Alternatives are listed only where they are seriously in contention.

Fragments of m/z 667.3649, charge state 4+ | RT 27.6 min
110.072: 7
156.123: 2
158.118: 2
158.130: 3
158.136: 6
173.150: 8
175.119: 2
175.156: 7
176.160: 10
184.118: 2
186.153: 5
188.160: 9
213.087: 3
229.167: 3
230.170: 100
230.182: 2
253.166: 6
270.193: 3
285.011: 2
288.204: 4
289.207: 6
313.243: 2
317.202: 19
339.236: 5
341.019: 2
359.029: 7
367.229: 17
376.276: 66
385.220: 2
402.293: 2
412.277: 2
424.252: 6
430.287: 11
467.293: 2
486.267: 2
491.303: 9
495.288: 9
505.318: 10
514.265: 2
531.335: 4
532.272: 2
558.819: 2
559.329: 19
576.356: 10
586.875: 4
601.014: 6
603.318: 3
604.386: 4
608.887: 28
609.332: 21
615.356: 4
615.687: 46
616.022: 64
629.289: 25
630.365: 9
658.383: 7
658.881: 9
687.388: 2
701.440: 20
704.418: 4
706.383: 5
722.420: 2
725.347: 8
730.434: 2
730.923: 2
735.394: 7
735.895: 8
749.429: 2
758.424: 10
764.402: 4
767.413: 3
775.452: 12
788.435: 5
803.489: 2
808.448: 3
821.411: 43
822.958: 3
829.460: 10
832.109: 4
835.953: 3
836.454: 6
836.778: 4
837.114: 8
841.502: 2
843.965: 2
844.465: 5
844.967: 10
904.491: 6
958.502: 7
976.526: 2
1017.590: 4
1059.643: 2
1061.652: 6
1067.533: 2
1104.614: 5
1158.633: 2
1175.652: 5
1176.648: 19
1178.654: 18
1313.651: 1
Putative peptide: [+229.1629]-HGANPDLRDEDGK[+229.1629]TPLDK[+229.1629] selected as M+1
Certainty: 60%
Also possible: [+229.1629]-HGANPDLR[+0.9840]DEDGK[+229.1629]TPLDK[+229.1629] 25%
Protein's organism: Mus musculus; Precursor neutral mass: 2665.430 Da (M+1 peak)
Peak identities for the leading candidate:
110.072,immonium H
184.118,b1^2
230.170,cleaved tag
339.236,a1
367.229,b1
376.276,y1
385.220,int DLR
424.252,b2
467.293,a3
491.303,y2
495.288,b3
514.265,int LRDE
603.318,b9^2
604.386,y3
608.887,y7^2
609.332,b4
615.687,y12^3
616.022,y12^3+i
701.440,y4
706.383,b5
725.347,b11^2
730.923,y9^2
788.435,y10^2
821.411,b6

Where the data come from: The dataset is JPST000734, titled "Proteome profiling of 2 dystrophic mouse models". The sample derives from Mus musculus. The sample: strain: C57BL/6 background; material: tibialis anterior muscle; health: mixed: healthy and Duchenne muscular dystrophy models; multiplexed genotypes: wild type, mdx, mdx52 (3 mice each); fraction: IEF fraction 71. Protein cleavage by trypsin. Measured on Q Exactive (HCD).